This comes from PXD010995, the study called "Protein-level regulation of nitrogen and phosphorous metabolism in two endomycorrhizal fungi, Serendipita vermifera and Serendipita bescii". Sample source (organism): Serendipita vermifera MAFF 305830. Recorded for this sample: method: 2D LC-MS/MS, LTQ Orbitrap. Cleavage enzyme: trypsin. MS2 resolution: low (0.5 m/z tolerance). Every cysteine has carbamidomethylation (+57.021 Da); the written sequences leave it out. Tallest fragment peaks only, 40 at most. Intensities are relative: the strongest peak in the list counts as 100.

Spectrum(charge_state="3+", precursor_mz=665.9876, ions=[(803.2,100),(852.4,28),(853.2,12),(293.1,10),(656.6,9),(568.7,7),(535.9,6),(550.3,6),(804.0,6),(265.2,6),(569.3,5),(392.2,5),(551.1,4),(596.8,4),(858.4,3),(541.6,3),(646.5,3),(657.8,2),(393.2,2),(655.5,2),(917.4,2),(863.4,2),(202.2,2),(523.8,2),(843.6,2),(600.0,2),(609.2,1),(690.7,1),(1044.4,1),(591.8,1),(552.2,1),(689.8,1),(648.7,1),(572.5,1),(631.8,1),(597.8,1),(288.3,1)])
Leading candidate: YEVPESVFPRPSSSDGSR
Estimated confidence: 0.90
Not ruled out: n/a
PTMs: none
Mass error: +3.8 ppm
Cleavages seen: 4 of 17
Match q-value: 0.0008
Fragment ions: a_2 = 265.2, b_2 = 293.1, b_3 = 392.2, y_15^3 = 535.9, y_16^3 = 568.7, y_11^2 = 596.8, y_12^2 = 646.5, y_15^2 = 803.2, y_16^2 = 852.4